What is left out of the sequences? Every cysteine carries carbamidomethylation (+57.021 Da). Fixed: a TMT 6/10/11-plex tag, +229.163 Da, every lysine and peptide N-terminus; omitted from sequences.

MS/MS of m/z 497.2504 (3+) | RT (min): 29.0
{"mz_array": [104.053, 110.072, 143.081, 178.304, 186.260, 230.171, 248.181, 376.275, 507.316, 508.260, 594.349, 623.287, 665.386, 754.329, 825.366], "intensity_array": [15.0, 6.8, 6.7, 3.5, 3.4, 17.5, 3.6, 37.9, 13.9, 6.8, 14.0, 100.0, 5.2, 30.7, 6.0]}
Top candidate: YDDMAASMK (very high)
Modifications: only the fixed ones
Monoisotopic mass: 1488.7358 Da
Mass error: -4.3 ppm
Explained intensity: 94%
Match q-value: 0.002
Species: Danio rerio
Order not fixed by the main ion series: Y1-D2
Peak labels: 623.287 is b3; 376.275 is y1; 754.329 is b4; 230.171 is intact tag; 104.053 is imm. M; 594.349 is y3; 507.316 is y2; 508.260 is b2; 143.081 is int(AA); 825.366 is b5; 665.386 is y4

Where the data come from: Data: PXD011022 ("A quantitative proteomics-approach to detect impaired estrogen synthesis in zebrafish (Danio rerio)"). Taxonomy: Danio rerio. The digest was prepared with trypsin. MS/MS acquired on Q Exactive.